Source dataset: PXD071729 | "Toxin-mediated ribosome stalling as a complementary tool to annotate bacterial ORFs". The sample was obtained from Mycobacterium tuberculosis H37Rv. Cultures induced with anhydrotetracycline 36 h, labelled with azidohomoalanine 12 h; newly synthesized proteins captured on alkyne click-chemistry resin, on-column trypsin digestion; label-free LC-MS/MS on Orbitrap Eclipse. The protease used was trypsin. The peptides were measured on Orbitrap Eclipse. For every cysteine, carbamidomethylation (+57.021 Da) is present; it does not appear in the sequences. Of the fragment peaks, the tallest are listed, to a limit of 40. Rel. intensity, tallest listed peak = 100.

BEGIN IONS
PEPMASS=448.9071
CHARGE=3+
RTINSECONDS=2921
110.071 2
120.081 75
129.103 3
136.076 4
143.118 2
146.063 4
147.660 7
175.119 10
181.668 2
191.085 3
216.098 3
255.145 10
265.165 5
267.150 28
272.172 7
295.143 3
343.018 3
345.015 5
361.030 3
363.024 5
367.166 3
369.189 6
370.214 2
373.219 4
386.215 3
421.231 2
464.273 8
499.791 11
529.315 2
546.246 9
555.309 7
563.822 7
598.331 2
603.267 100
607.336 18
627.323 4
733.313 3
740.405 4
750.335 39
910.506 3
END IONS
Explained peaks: y1 +R = 175.119 | y3 +PT = 373.219 | y4^2 +R = 265.165 | y8^2 = 464.273 | y9^2 +A = 499.791 | y10^2 +Q = 563.822 | y11^2 +S = 607.336 | y5-NH3 = 627.323 | y6-NH3 = 740.405 | y6-H2O^2 = 370.214 | y8-NH3 = 910.506 | y10-NH3^2 = 555.309 | y11-H2O^2 = 598.331 | a2 = 191.085 | DRP internal = 369.189
Proposed peptides: {"MSQAGLLDRPTR": "almost certain"}
Precursor mass error: +1.1 ppm | Matched intensity: 22% | Backbone bonds with an ion: 7 of 11 | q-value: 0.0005 | Protein: Probable restriction system protein Mrr (mrr, I6Y9K2) | Protein positions: 66-77 | Organism: Mycobacterium tuberculosis | Measured neutral mass: 1343.699 Da | Order not shown by the fragments: G5-D8, P10-T11